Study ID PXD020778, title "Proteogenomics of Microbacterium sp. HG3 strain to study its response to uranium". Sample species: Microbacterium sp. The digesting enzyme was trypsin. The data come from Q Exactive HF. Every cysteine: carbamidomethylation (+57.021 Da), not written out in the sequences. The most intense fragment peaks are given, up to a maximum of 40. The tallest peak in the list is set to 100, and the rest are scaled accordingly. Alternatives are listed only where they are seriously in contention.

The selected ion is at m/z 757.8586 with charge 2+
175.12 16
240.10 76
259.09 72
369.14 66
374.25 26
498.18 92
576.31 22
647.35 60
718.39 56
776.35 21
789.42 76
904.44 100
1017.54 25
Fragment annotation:
904.44,y9
498.18,b4
240.10,b2
789.42,y8
259.09,internal-EE
369.14,b3
647.35,y6
718.39,y7
374.25,y3
1017.54,y10
576.31,y5
Suggested sequence: (-17.03)-QQEELDAAASDARK
Probability: 0.75
Lower-ranked matches: (-17.03)-QQEEIDAAASDARK (confidence 0.25)
Observed mass: 1513.703 Da